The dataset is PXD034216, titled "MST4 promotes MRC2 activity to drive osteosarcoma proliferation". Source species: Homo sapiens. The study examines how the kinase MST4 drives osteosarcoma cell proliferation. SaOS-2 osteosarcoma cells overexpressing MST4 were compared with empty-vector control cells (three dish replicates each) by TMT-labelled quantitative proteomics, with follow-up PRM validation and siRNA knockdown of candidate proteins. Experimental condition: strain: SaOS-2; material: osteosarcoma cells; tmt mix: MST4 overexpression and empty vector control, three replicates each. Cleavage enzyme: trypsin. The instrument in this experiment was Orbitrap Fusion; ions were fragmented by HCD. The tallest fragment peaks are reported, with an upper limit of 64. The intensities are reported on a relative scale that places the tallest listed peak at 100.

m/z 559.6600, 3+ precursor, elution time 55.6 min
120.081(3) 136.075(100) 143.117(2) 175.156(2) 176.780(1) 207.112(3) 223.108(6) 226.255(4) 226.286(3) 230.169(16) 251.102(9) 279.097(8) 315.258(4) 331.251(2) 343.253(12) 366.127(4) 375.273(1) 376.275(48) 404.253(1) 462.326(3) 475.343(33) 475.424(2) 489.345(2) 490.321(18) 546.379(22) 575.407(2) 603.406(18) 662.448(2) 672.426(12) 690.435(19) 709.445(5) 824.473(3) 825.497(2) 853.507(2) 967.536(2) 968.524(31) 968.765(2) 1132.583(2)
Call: (+229.16)-LFLSYDYAVK(+229.16)
Probability: 99%
Not ruled out: none found
Formula: C76[13C]8H127N13[15N]2O20; Cleavages seen: 9 of 9; Source protein: Prenylcysteine oxidase 1 (PCYOX1, Q9UHG3); Precursor neutral mass: 1675.958 Da; Order taken from the database: none
Assignments:
120.081(3)(immonium F) 136.075(100)(immonium Y) 143.117(2)(?) 175.156(2)(?) 176.780(1)(?) 207.112(3)(?) 223.108(6)(int SY-CO) 226.255(4)(?) 226.286(3)(?) 230.169(16)(intact tag) 251.102(9)(int SY) 279.097(8)(int YD) 315.258(4)(a1) 331.251(2)(?) 343.253(12)(b1) 366.127(4)(int SYD) 375.273(1)(?) 376.275(48)(y1) 404.253(1)(?) 462.326(3)(a2) 475.343(33)(y2) 475.424(2)(?) 489.345(2)(?) 490.321(18)(b2) 546.379(22)(y3) 575.407(2)(a3) 603.406(18)(b3) 662.448(2)(?) 672.426(12)(b4-H2O) 690.435(19)(b4) 709.445(5)(y4) 824.473(3)(y5) 825.497(2)(?) 853.507(2)(b5) 967.536(2)(?) 968.524(31)(b6) 968.765(2)(?) 1132.583(2)(?)